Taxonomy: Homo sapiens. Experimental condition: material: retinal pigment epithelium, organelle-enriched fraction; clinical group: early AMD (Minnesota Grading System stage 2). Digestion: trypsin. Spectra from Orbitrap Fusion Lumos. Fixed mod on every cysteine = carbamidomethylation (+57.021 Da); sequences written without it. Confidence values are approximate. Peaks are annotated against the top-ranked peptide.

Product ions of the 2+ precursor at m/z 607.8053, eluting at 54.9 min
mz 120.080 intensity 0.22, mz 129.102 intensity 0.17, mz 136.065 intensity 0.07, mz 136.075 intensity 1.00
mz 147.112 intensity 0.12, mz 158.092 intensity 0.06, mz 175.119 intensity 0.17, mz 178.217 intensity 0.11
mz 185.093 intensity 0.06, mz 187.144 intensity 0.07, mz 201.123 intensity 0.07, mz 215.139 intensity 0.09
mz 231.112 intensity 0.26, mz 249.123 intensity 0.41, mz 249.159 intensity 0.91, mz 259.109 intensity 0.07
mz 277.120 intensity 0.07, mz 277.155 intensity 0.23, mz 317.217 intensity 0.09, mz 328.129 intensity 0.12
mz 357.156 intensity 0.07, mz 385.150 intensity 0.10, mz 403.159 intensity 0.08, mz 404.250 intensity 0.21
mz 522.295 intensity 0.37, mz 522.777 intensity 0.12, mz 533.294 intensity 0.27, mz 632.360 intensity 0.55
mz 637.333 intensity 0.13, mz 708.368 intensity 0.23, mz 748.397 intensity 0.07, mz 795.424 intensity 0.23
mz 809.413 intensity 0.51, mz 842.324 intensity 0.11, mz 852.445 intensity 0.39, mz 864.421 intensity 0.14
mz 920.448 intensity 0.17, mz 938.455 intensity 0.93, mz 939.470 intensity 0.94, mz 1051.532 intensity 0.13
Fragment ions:
136.075: immonium Y
158.092: y1-NH3
175.119: y1
249.159: a2
277.155: b2
522.295: y4
637.333: y5
708.368: y6
809.413: y7
920.448: y8-H2O
938.455: y8
1051.532: y9
Leading candidate: YLETADYAIR (confident)
Elemental formula: C55H83N13O18
Mass error: -1.5 ppm
Explained intensity: 48%
Protein match: AP-2 complex subunit alpha-1 (AP2A1, O95782)
Position in protein: 412-421
Species: Homo sapiens
Likely co-fragmented peptide: EFSGYVESGLK (2+), giving y1 147.112, b2 277.120, y3 317.217, y4 404.250, y5 533.294, y6 632.360, y7 795.424, y8 852.445, y9 939.470